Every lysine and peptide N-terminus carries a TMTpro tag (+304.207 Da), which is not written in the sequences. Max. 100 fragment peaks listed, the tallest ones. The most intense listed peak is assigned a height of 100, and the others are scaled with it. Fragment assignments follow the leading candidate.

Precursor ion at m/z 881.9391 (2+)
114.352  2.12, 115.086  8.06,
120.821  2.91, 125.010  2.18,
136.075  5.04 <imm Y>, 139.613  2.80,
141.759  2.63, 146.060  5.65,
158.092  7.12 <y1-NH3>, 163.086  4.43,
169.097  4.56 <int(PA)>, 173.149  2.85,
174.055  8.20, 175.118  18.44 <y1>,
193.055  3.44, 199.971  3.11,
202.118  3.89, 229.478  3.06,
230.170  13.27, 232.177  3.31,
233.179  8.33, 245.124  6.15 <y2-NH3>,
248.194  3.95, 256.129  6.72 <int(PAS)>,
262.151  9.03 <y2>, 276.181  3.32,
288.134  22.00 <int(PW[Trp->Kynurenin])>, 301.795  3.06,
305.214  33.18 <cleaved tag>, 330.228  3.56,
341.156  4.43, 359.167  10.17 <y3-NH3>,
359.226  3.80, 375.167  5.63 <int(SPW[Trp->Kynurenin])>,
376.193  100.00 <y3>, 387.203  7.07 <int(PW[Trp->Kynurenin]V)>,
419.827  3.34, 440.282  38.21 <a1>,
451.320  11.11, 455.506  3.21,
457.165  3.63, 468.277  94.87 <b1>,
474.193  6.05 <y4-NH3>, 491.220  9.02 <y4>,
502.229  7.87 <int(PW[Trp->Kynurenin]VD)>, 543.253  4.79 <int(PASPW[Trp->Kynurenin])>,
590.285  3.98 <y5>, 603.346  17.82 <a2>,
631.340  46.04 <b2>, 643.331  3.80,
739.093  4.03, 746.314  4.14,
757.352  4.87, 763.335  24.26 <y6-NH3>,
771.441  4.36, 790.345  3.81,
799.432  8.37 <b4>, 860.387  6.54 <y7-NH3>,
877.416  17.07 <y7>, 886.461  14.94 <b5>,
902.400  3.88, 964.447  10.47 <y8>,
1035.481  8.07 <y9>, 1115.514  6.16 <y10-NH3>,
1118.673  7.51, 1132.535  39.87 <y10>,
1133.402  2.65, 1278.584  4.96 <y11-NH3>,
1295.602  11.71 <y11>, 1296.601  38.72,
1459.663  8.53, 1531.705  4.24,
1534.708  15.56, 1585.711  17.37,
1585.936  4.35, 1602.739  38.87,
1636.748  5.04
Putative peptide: YYPASPW[Trp->Kynurenin]VDNSR (good)
Modifications: oxidation to kynurenine on W7
Molecular formula: C74[13C]7H116N18[15N]2O24
Theoretical neutral mass: 1761.8647 Da
Backbone bonds with an ion: 10 of 11
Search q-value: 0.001
Protein match: Voltage-dependent calcium channel subunit alpha-2/delta-1 (Cacna2d1, O08532)
Location: 217-228
Species: Mus musculus
Observed mass: 1761.864 Da
Order not shown by the fragments: P6-W7

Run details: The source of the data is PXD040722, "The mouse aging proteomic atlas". The sample originates from Mus musculus. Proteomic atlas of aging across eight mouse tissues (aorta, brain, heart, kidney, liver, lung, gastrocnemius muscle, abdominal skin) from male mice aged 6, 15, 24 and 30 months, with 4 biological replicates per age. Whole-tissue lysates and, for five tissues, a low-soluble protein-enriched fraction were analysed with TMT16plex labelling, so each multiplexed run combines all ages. Sample details: strain: C57BL/6J; genotype: wild type; mixed in run: ages 6, 15, 24 and 30 months. The protease here was trypsin. Acquisition was done on Orbitrap Fusion Lumos.